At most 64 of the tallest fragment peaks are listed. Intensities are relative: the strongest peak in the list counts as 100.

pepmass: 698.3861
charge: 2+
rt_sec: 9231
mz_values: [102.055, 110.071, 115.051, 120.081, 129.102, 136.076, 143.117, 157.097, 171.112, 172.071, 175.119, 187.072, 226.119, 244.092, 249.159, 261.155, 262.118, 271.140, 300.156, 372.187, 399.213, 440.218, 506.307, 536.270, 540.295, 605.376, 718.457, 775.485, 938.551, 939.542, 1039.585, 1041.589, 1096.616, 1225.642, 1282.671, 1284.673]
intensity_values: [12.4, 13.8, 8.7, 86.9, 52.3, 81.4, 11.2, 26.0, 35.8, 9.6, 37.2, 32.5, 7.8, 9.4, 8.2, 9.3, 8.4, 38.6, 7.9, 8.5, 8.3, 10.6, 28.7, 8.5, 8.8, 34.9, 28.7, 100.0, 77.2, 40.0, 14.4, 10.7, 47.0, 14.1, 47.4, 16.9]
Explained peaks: E immonium at 102.06 | F immonium at 120.08 | Y immonium at 136.08 | a2 at 143.12 | b2 at 171.11 | y1 at 175.12 | internal GE at 187.07 | internal GEG at 244.09 | b3 at 300.16 | b5-H2O at 440.22 | y4 at 506.31 | y10-NH3++ at 540.30 | y5 at 605.38 | y6 at 718.46 | y7 at 775.49 | y8 at 938.55 | y9 at 1039.59 | y10 at 1096.62 | y11 at 1225.64 | y12 at 1282.67
Top candidate: IGEGTYGLVFLAR [near certain]
Modified residues: none
Formula: C65H102N16O18
Theoretical neutral mass: 1394.7558 Da
Precursor error: +1.3 ppm
Intensity explained: 72%
Cleavages seen: 10 of 12
Observed mass: 1394.758 Da

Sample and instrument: The protein sample was treated with trypsin for digestion. What were the spectra measured on? Q Exactive.